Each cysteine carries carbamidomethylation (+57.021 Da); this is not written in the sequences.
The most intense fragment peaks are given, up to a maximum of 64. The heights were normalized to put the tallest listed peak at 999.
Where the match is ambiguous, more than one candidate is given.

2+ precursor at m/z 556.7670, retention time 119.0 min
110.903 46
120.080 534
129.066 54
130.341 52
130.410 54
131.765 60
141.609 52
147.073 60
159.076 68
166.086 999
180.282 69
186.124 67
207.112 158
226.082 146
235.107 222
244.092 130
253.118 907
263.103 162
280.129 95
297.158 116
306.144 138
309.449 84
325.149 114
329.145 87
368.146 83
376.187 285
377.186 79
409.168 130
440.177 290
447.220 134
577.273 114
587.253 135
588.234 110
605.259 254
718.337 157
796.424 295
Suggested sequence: ENVDFIAASF [99%]
Formula: C51H73N11O17
Bond coverage: 5 of 9
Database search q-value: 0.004
Protein match: Pyruvate kinase (pyk, Q99TG5)
Position in protein: 184-193
Peptide ends: one end was not made by the enzyme
Order not shown by the fragments: E1-N2, V3-F5
Labelled peaks: F immonium at 120.08; int. AS at 159.08; y1 at 166.09; b2-H2O at 226.08; y2-H2O at 235.11; b2 at 244.09; y2 at 253.12; int. DF at 263.10; y3-H2O at 306.14; b3-H2O at 325.15; int. NVD at 329.15; int. DFI at 376.19; y4-H2O at 377.19; b4-H2O at 440.18; int. DFIA at 447.22; b5-NH3 at 588.23; b5 at 605.26; b6 at 718.34

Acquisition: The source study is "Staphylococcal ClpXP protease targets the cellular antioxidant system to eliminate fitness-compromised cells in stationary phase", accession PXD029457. Sample from Staphylococcus aureus. Proteins were subjected to digestion with trypsin. Mass spectrometer used: Orbitrap Fusion Lumos.